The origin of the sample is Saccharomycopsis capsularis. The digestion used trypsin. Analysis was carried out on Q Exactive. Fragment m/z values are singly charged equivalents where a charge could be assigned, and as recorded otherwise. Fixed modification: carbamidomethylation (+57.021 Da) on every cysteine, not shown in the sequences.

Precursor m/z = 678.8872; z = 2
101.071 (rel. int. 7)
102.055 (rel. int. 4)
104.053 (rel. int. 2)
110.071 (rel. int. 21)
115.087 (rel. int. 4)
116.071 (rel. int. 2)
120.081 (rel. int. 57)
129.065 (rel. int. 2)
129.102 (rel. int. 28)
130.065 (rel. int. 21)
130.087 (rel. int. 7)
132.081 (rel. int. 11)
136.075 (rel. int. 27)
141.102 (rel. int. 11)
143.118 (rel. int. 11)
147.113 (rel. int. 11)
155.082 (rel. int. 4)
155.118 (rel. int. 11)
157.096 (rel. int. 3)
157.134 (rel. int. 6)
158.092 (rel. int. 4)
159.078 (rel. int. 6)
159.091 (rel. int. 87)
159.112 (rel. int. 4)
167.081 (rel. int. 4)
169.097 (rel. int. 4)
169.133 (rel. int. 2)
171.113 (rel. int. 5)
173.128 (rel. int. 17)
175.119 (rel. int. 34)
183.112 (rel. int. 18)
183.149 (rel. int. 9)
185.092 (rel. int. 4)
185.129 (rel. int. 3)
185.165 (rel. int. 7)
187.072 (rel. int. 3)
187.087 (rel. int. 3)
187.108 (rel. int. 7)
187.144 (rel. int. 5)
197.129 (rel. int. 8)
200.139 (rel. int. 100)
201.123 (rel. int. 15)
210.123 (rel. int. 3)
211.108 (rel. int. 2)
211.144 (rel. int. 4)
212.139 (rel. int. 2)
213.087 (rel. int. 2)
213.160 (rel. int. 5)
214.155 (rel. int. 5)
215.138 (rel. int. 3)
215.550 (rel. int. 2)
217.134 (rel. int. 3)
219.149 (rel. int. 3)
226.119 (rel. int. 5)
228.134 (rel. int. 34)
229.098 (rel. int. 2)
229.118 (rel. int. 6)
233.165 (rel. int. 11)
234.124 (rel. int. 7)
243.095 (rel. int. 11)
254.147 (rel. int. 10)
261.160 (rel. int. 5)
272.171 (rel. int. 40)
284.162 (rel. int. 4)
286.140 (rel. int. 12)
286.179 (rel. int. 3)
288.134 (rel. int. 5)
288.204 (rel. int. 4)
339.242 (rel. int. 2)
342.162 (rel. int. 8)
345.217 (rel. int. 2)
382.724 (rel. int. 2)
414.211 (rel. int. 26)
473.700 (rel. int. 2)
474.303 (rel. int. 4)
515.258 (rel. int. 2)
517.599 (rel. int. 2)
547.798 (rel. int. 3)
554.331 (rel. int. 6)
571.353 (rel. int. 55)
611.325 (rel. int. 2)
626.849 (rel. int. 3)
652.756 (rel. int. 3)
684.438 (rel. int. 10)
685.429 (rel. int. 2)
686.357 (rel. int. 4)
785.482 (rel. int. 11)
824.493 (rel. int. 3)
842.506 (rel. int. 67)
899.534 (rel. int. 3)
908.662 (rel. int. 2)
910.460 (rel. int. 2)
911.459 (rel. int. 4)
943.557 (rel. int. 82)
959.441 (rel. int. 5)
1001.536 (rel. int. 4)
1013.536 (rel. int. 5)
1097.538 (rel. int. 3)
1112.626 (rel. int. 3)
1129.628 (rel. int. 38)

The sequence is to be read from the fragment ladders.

Converting the precursor at m/z 678.8872 (2+) to neutral mass gives 1355.760 Da.

Reading the y ions from the C-terminus, with water plus a proton (19.018) as the start:
y1 175.119: +156.101 = R
y2 288.204: +113.085 = L/I
y? 474.303: +186.099 = a gap (could be W, or S + V, in either order)
y? 571.353: +97.050 = P
y? 684.438: +113.085 = L/I
y? 785.482: +101.044 = T
y? 842.506: +57.024 = G
y? 943.557: +101.051 = T
y? 1129.628: +186.071 = W
Subtracting the last y ion from MH+: 227.14 = a gap (could be A + R, or L/I + N, or Q + V, in either order)

b ions, from the N-terminus, starting at a proton (1.007):
b2 228.134: +227.127 = a gap (could be A + R, or L/I + N, or Q + V, in either order)
b3 414.211: +186.077 = W
b4 515.258: +101.047 = T

The steps fix [227.127]WTGTLP[186.099]LR, where a mass stands for residues that they leave open. L is written for L/I.

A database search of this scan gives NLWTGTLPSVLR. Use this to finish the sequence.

227.127: NL, 227.127 by calculation
186.099: SV, 186.100 by calculation
The peptide's calculated mass is 1355.756 Da.

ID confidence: 99%
Ions assigned: 175.119 y1; 288.204 y2; 474.303 y4; 571.353 y5; 684.438 y6; 785.482 y7; 842.506 y8; 943.557 y9; 1129.628 y10; 228.134 b2; 414.211 b3; 515.258 b4; 158.092 y1-NH3; 554.331 y5-NH3; 824.493 y8-H2O; 210.123 b2-H2O; 211.108 b2-NH3; 200.139 a2; 157.096 int(PS-CO); 159.078 int(TG); 159.112 int(SV-CO); 167.081 int(PS-H2O); 169.097 int(SV-H2O); 183.149 int(LP-CO); 185.092 int(PS); 185.165 int(VL-CO); 187.108 int(SV); 187.144 int(TL-CO); 197.129 int(TL-H2O); 211.144 int(LP); 213.160 int(VL); 215.138 int(TL); 284.162 int(PSV); 288.134 int(WT); 159.091 imm. W